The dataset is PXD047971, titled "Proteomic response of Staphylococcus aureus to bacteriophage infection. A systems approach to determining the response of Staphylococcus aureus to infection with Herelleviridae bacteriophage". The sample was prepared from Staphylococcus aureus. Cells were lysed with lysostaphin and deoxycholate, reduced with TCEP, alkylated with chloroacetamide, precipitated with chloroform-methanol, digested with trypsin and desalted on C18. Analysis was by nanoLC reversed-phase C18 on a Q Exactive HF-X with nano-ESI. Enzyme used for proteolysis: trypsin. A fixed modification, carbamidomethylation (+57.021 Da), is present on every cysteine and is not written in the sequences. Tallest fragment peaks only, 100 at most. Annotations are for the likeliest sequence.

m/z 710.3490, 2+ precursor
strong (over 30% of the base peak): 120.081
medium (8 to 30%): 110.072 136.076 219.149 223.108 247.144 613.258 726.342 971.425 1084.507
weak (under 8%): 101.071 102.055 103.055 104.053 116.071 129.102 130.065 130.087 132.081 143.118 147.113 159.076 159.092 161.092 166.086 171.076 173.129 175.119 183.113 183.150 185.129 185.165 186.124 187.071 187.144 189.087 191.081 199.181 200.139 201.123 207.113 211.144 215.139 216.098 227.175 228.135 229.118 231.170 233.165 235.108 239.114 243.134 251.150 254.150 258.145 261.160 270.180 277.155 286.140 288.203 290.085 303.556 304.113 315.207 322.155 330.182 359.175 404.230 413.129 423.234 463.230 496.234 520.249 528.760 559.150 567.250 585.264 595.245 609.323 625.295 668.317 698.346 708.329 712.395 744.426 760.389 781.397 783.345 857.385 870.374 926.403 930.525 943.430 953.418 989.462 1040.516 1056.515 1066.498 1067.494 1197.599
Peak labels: 120.081 [Imm-F], 223.108 [y2], 971.425 [b9], 726.342 [b7], 110.072 [Imm-H], 1084.507 [b10], 613.258 [b6], 857.385 [b8], 233.165 [internal LF-CO], 595.245 [b6-H2O], 261.160 [internal LF], 161.092 [a2], 200.139 [internal NL-CO], 943.430 [a9], 698.346 [a7], 585.264 [a6], 104.053 [Imm-M], 199.181 [internal LL-CO], 189.087 [b2], 187.071 [internal DA], 1056.515 [a10], 159.076 [internal DA-CO], 228.135 [internal NL], 1197.599 [b11], 227.175 [internal LL], 1067.494 [b10-H2O 13C], 251.150 [internal HL], 496.234 [internal HLMN], 708.329 [b7-H2O], 239.114 [internal TH], 304.113 [b3], 1066.498 [b10-H2O], 359.175 [internal LMN], 171.076 [b2-H2O], 953.418 [b9-H2O], 423.234 [internal ATHL]
First choice: TSDATHLMNLLFG (near certain, 99%)
Modifications: none | Calculated mass: 1418.6864 Da | Mass error: -2.1 ppm | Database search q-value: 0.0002 | Order not shown by the fragments: T1-S2, A4-H6, F12-G13